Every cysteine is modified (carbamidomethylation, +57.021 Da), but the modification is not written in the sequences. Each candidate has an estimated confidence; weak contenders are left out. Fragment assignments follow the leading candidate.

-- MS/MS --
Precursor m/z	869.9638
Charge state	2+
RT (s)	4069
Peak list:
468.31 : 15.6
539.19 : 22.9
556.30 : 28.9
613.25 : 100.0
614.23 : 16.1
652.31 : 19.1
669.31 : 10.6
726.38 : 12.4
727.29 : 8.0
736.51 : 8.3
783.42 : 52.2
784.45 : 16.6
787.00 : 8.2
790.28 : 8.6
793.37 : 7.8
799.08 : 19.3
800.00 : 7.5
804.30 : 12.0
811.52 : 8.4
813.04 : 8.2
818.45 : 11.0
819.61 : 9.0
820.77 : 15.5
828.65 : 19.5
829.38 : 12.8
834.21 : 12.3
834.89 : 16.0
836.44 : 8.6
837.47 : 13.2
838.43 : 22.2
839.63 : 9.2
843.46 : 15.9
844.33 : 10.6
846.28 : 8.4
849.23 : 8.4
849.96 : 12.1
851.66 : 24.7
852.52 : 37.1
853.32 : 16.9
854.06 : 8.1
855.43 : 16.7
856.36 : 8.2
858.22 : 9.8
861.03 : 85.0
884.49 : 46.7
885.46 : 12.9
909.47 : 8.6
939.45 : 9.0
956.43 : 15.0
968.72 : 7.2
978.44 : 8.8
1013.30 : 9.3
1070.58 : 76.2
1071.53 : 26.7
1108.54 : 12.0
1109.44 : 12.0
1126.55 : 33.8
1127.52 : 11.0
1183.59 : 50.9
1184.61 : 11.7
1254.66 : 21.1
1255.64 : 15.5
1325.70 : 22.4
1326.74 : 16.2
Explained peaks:
539.19: b6-NH3
556.30: b6 or y5
613.25: y6
614.23: y6 M+1
652.31: b7-NH3
669.31: b7
726.38: y7
783.42: y8
784.45: y8 M+1
837.47: b8-H2O
838.43: b8-NH3
839.63: b8-NH3 M+1
855.43: b8
856.36: b8 M+1
861.03: parent-H2O++
884.49: y9
885.46: y9 M+1
939.45: b9-NH3
956.43: b9
1070.58: y10
1071.53: y10 M+1
1108.54: b11-H2O
1126.55: b11
1127.52: b11 M+1
1183.59: y11
1184.61: y11 M+1
1254.66: y12
1255.64: y12 M+1
1325.70: y13
1326.74: y13 M+1
Top hit: QEGVAALWTGIGPNVAR
Certainty: 99%
Elemental formula: C77H123N23O23 | Theoretical neutral mass: 1737.9162 Da | Mass error: -1.8 ppm | Matched intensity: 66% | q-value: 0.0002 | Order not shown by the fragments: Q1-V4, G12-R17

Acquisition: Protease: trypsin. Fragmentation | CID. The fragment scans are low resolution (about ±0.5 m/z).